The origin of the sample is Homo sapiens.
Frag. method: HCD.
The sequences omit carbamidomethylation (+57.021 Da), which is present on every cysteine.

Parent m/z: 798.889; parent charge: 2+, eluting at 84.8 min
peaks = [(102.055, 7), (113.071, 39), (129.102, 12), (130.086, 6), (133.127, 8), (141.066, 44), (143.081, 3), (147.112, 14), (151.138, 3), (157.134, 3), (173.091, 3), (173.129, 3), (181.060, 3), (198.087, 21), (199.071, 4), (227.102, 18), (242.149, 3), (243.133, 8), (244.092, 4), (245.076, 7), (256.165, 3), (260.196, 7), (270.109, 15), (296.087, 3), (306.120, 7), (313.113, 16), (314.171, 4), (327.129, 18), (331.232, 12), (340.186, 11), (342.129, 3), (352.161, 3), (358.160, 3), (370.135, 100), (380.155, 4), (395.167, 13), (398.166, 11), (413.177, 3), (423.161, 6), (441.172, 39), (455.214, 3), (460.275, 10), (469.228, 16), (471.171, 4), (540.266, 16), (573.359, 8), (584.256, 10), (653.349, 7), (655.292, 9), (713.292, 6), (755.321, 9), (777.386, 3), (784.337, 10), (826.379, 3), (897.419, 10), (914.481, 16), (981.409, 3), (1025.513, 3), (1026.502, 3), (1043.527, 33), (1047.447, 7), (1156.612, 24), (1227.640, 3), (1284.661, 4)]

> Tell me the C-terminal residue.
Residue: lysine (K).

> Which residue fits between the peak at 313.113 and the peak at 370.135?
A residue mass of 57.021, that of glycine (G), matches the observed gap of 57.022.

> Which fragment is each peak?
[(147.112, "y1 +K"), (260.196, "y2 +I"), (331.232, "y3 +A"), (460.275, "y4 +E"), (573.359, "y5 +L"), (914.481, "y8 +DPE"), (1043.527, "y9 +E"), (1156.612, "y10 +I"), (1227.640, "y11 +A"), (1284.661, "y12 +G"), (141.066, "b1 +[+43.0058]-P"), (198.087, "b2 +G"), (313.113, "b3 +D"), (370.135, "b4 +G"), (441.172, "b5 +A"), (129.102, "y1-H2O"), (130.086, "y1-NH3"), (1025.513, "y9-H2O"), (1026.502, "y9-NH3"), (423.161, "b5-H2O"), (113.071, "a1"), (413.177, "a5"), (227.102, "PE internal"), (242.149, "GAI internal"), (243.133, "IE internal"), (244.092, "DGA internal"), (245.076, "ED internal"), (314.171, "AIE internal"), (340.186, "PEL internal"), (342.129, "EDP internal"), (358.160, "IED internal"), (455.214, "IEDP internal"), (469.228, "PELE internal"), (471.171, "EDPE internal"), (540.266, "PELEA internal"), (653.349, "PELEAI internal"), (102.055, "Imm-E")]

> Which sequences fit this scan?
[+43.0058]-PGDGAIEDPELEAIK, 99%

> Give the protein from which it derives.
Polyadenylate-binding protein 2 (PABPN1, Q86U42), residues 109 to 123.

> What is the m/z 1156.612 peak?
m/z 1156.612 is y10: the last 10 residues (IEDPELEAIK), charge 1+.